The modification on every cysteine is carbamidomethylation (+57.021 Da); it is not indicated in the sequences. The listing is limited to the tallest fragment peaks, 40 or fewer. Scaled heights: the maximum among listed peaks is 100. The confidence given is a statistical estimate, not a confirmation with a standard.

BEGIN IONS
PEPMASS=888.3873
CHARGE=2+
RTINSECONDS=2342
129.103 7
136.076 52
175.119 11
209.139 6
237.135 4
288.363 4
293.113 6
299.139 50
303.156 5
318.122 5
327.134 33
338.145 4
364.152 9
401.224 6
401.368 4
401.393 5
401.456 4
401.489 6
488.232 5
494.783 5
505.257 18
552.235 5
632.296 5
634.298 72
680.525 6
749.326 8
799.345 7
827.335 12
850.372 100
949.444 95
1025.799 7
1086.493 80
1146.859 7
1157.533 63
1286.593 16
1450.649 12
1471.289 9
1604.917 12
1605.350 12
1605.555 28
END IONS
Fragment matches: {"175.119": "y1 +R", "505.257": "y4 +GLC", "634.298": "y5 +E", "749.326": "y6 +D", "850.372": "y7 +T", "949.444": "y8 +V", "1086.493": "y9 +H", "1157.533": "y10 +A", "1286.593": "y11 +E", "327.134": "b2 +YY", "827.335": "b6", "318.122": "y2-NH3", "488.232": "y4-NH3", "299.139": "a2", "799.345": "a6", "209.139": "int(HV-CO)", "237.135": "int(HV)", "293.113": "int(YE)", "338.145": "int(EAH)", "364.152": "int(YEA)", "136.076": "immonium Y"}
Proposed peptide: YYYEAHVTDEGLCR (99%)
Elemental formula: C78H110N20O26S | Theoretical neutral mass: 1774.7621 Da | Precursor error: -1.1 ppm | Share of listed intensity explained: 81% | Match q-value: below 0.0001 | From protein: ATP-dependent RNA helicase (A0A3Q0KRM8) | Position in protein: 135-148 | Observed mass: 1774.760 Da | Stretches of unproven order: G11-C13

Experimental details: Source species: Schistosoma mansoni. Experimental condition: material: esophageal fragment; time: adult, 45 days after mouse infection. Enzymatic digestion was performed using trypsin.